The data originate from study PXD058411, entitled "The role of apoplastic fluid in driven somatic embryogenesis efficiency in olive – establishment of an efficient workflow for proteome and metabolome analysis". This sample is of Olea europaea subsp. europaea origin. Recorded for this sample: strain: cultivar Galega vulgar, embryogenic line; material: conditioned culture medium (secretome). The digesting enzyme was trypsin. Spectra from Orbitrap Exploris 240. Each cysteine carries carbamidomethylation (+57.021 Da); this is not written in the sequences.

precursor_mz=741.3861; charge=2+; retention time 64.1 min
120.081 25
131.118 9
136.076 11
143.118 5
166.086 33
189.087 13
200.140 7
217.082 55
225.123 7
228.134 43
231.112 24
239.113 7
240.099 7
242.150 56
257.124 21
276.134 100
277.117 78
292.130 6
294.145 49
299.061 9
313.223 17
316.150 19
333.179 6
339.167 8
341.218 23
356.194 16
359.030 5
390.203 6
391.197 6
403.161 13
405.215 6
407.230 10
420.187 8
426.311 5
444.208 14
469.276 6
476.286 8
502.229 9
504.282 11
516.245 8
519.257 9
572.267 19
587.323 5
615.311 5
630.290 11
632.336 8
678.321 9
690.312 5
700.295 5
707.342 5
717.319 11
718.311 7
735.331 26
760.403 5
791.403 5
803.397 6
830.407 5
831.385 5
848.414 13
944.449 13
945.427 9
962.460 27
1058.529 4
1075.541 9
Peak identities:
- 120.081: imm. F
- 136.076: imm. Y
- 166.086: y1
- 189.087: a2
- 200.140: VQ-CO internal
- 217.082: b2
- 228.134: VQ internal
- 242.150: IQ internal
- 257.124: QQ internal
- 276.134: y2-H2O
- 277.117: y2-NH3
- 292.130: QY internal
- 294.145: y2
- 316.150: b3
- 341.218: LGGI internal
- 356.194: VQQ internal
- 390.203: y3-NH3
- 391.197: YLGG internal
- 405.215: QYL internal
- 407.230: y3
- 420.187: QQY internal
- 444.208: b4
- 519.257: VQQY internal
- 572.267: b5
- 717.319: b6-H2O
- 718.311: b6-NH3
- 735.331: b6
- 830.407: b7-H2O
- 831.385: b7-NH3
- 848.414: b7
- 944.449: b9-H2O
- 945.427: b9-NH3
- 962.460: b9
- 1075.541: b10
ID: SEVQQYLGGIIQF, probability 0.99
Elemental formula: C68H104N16O21
Backbone bonds with an ion: 10 of 12
Neutral mass: 1480.758 Da
Peptide ends: one end was not made by the enzyme
Order taken from the database: S1-E2